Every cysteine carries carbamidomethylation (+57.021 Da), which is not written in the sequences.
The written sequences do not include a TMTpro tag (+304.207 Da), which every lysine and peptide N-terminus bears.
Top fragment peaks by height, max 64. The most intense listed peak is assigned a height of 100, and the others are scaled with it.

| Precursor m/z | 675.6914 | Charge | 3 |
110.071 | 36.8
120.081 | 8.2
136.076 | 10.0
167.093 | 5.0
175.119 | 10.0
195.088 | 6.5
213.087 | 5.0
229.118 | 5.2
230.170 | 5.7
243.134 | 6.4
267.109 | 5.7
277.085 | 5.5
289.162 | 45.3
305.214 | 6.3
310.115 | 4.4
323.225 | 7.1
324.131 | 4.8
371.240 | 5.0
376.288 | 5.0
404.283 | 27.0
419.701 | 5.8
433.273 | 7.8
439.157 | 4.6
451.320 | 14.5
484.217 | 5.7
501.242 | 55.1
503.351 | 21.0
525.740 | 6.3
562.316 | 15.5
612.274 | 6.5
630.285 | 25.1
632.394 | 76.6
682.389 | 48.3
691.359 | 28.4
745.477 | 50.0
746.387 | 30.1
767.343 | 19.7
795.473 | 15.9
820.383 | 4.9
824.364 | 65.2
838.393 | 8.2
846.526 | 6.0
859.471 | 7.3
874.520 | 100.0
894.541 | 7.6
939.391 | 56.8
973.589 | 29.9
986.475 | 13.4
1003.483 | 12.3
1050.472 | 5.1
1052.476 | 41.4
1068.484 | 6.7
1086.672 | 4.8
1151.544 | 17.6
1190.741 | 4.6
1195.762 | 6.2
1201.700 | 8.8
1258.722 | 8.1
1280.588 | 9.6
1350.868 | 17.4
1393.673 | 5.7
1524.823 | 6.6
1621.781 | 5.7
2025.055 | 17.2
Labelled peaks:
ion	m/z
y1 +R	175.119
y3 +GG	289.162
y5 +PD	501.242
y6 +E	630.285
y7 +H	767.343
y8 +G	824.364
y9 +D	939.391
y10 +L	1052.476
y11 +V	1151.544
y12 +E	1280.588
y13 +L	1393.673
y15 +VE	1621.781
b1 +V	404.283
b2 +V	503.351
b3 +E	632.394
b4 +L	745.477
b5 +E	874.520
b6 +V	973.589
b7 +L	1086.672
b8 +D	1201.700
b9 +G	1258.722
b11 +HE	1524.823
y5-NH3	484.217
y6-H2O	612.274
a1	376.288
a5	846.526
precursor	2025.055
GH-CO internal	167.093
GH internal	195.088
PD internal	213.087
VE internal	229.118
EL internal	243.134
HE internal	267.109
DGH internal	310.115
GHE internal	324.131
DGHE internal	439.157
imm H	110.071
whole tag	305.214
Call: VVELEVLDGHEPDGGR, probability 99%
Modifications: only the fixed ones | Chemical formula: C81[13C]7H142N22[15N]2O30 | Monoisotopic mass: 2024.0499 Da | Error: +1.2 ppm | Share of listed intensity explained: 73% | Bonds covered: 13 of 15 | Observed mass: 2024.052 Da | Residues whose order the peaks leave open: P12-D13

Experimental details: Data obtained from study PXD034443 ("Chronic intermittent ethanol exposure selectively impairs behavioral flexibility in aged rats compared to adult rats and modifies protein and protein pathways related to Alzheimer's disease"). The biological source of the sample is Rattus norvegicus. The sample: material: hippocampus; time: young adult (8 weeks old at start); tmt mix: ethanol gavage and water gavage rats; fraction: 13. The protein sample was treated with trypsin for digestion. The mass spectrometer was Q Exactive HF.